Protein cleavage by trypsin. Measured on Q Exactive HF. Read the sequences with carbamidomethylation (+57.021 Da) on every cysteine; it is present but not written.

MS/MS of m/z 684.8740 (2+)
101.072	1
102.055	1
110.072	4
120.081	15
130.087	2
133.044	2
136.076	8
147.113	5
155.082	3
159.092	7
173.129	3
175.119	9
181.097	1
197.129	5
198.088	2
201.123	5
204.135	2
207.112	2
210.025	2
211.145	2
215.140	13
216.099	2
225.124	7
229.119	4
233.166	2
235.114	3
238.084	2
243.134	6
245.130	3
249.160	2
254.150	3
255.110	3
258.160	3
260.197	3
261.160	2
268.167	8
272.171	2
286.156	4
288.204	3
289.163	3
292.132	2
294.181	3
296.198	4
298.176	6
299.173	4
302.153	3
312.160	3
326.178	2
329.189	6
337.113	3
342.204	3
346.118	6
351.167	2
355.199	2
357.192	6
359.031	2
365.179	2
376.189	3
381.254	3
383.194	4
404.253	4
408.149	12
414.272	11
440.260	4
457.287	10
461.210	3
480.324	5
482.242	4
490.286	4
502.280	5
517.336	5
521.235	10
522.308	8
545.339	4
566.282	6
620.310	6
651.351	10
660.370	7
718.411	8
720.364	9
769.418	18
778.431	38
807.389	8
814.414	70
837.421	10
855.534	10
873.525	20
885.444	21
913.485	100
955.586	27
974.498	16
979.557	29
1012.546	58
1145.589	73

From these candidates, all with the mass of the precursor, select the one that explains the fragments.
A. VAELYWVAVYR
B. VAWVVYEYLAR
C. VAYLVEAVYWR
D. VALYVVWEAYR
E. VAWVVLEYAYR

Option B.

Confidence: 98%
Peak assignments:
  913.485 y7
  814.414 y6
  1012.546 y8
  651.351 y5
  175.119 y1
  136.076 Imm-Y
  522.308 y4
  159.092 Imm-W
  357.192 b3
  326.178 y5++
  102.055 Imm-E